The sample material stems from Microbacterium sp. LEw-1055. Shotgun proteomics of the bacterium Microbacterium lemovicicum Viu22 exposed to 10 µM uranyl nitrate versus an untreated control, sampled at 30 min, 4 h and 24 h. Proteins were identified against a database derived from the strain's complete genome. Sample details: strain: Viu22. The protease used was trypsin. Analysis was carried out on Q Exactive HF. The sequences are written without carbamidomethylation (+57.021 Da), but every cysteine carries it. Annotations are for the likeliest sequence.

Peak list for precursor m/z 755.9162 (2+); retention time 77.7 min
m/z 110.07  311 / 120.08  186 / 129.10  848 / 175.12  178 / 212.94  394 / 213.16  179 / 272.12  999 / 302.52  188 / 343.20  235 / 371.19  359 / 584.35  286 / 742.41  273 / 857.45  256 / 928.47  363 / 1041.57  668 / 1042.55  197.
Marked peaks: 175.12 y(1) | 584.35 y(5) | 742.41 y(7) | 857.45 y(8) | 928.47 y(9) | 1041.57 y(10) | 272.12 b(3) | 371.19 b(4) | 129.10 a(2) | 343.20 a(4) | 213.16 int(VL)
Proposed peptides: {"GVDVVLADASPAQLR": "99%"}
Elemental formula: C65H111N19O22
Calculated monoisotopic mass: 1509.8151 Da
Backbone bonds with an ion: 8 of 14
Measured neutral mass: 1509.818 Da